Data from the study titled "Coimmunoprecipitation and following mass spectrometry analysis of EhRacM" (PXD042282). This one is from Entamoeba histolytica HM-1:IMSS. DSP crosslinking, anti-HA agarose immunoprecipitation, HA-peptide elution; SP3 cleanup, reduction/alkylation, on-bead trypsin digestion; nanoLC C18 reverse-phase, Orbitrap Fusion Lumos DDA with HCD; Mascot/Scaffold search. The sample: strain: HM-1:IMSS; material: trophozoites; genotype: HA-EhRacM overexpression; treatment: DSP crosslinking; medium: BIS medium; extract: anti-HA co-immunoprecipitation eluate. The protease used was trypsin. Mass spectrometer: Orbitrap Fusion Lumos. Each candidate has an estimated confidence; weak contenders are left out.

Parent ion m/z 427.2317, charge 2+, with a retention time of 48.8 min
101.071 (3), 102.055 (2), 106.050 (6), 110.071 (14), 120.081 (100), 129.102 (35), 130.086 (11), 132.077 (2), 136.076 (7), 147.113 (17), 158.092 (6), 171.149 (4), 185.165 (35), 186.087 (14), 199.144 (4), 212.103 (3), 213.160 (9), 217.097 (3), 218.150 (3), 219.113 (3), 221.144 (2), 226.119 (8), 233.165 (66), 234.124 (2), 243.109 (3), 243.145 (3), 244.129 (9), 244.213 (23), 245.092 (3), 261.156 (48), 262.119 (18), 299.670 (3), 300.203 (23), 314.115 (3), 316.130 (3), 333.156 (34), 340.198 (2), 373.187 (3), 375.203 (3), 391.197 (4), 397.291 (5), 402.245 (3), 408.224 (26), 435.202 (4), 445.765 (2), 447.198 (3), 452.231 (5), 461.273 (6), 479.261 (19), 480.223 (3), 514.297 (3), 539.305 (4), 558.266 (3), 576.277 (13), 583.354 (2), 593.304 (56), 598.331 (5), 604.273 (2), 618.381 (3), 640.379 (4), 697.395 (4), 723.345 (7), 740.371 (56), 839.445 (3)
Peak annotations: y1 (147.113), y3 (408.224), y4 (479.261), y6 (740.371), b2 (261.156), b3 (375.203), b5 (593.304), y1-H2O (129.102), y1-NH3 (130.086), y2-NH3 (244.129), y3-NH3 (391.197), y6-NH3 (723.345), b2-H2O (243.145), b5-NH3 (576.277), a2 (233.165), int. NA-CO (158.092), int. NA (186.087), int. AF (219.113), int. FN-CO (234.124), int. FN (262.119), int. FNA (333.156), int. NAFN (447.198), int. FNAF (480.223), imm(F) (120.081)
Putative peptide: IFNAFNK
Chance of being right: 99%
PTMs: none
Molecular formula: C41H60N10O10
Calculated mass: 852.4494 Da
Share of listed intensity explained: 71%
Backbone bonds with an ion: 6 of 6
Residues whose order the peaks leave open: none